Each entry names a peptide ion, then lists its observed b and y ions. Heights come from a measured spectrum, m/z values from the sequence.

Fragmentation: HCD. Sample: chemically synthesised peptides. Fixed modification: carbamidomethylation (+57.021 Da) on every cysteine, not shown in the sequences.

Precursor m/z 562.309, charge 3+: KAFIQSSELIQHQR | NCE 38
175.119 35 y1+
200.139 9 b2+
220.622 11 y3++
284.651 3 y4++
294.679 6 b5++
303.178 37 y2+
338.195 1 b6++
341.193 7 y5++
347.208 9 b3+
397.735 6 y6++
440.236 70 y3+
446.232 1 b8++
460.292 18 b4+
505.773 3 y8++
549.289 5 y9++
568.295 100 y4+
588.350 7 b5+
613.318 4 y10++
669.860 2 y11++
675.382 5 b6+
681.379 54 y5+
743.394 1 y12++
762.414 5 b7+
778.913 1 y13++
794.463 24 y6+
891.457 18 b8+
923.506 11 y7+
1004.541 8 b9+
1010.538 14 y8+
1097.570 26 y9+
1117.625 1 b10+
1225.628 11 y10+
1338.712 1 y11+

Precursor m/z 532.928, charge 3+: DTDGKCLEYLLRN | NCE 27
133.061 14 y1+
201.627 1 y3++
217.082 35 b2+
258.169 9 y4++
289.162 21 y2+
332.109 3 b3+
339.132 4 b6++
339.700 15 y5++
389.130 1 b4+
395.674 4 b7++
402.246 78 y3+
460.195 12 b8++
515.330 71 y4+
517.225 3 b5+
541.727 5 b9++
604.826 6 y9++
633.337 27 y10++
677.256 19 b6+
678.393 100 y5+
690.851 99 y11++
732.861 8 b12++
741.375 4 y12++
790.340 16 b7+
807.436 22 y6+
919.383 29 b8+
1080.551 8 y8+
1082.446 10 b9+
1195.530 2 b10+

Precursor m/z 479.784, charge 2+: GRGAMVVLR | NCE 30
175.119 100 y1+
214.130 18 b2+
288.203 5 y2+
387.271 12 y3+
451.274 5 y8++
473.229 5 b5+
486.340 22 y4+
572.297 41 b6+
617.380 20 y5+
671.366 69 b7+
688.417 19 y6+
745.439 91 y7+
784.450 48 b8+

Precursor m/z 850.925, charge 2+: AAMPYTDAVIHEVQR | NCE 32
143.081 3 b2+
175.119 12 y1+
274.122 5 b3+
303.178 3 y2+
371.175 3 b4+
402.246 11 y3+
476.272 2 y8++
531.289 13 y4+
584.309 14 y10++
665.841 12 y11++
668.347 40 y5+
714.367 100 y12++
779.888 17 y13++
781.432 46 y6+
821.350 2 b8+
880.500 27 y7+
951.537 28 y8+
1066.564 31 y9+
1167.612 31 y10+
1330.675 14 y11+
1427.728 35 y12+

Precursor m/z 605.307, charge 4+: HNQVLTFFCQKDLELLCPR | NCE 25
175.119 13 y1+
272.172 40 y2+
273.147 23 y4++
296.664 11 b5++
329.689 20 y5++
347.188 16 b6++
380.168 17 b3+
432.202 92 y3+
479.236 61 b4+
545.286 92 y4+
592.320 42 b5+
658.370 78 y5+
693.368 34 b6+
716.352 79 b17+++
716.358 79 y11++
759.862 58 b12++
787.413 23 y6+
789.892 99 y12++
816.404 39 b13++
840.436 41 b7+
863.426 68 y13++
880.925 100 b14++
913.950 68 y14++
937.467 30 b15++
987.505 14 b8+
994.009 10 b16++

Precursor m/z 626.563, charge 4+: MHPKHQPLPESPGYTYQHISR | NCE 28
175.119 5 y1+
256.651 3 y4++
262.151 7 y2+
269.107 91 b2+
320.680 4 y5++
375.235 5 y3+
380.190 10 b6++
485.258 46 b8++
512.248 16 y13+++
534.267 7 y8++
582.293 5 y15+++
598.306 6 b10++
611.304 33 y10++
640.353 9 y5+
654.820 17 y11++
670.666 5 y17+++
710.339 7 b18+++
718.859 6 b13++
719.341 8 y12++
745.715 60 y19+++
759.372 14 b6+
767.868 100 y13++
800.390 5 b14++
803.416 8 y6+
872.936 10 y15++
904.464 7 y7+
1221.601 9 y10+
1308.633 4 y11+

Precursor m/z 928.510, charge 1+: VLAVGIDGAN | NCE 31
133.061 20 y1+
204.098 7 y2+
213.160 52 b2+
261.119 7 y3+
284.197 100 b3+
376.146 23 y4+
383.265 17 b4+
440.287 42 b5+
489.230 9 y5+
546.252 18 y6+
553.371 6 b6+
645.320 16 y7+
668.398 5 b7+
716.357 5 y8+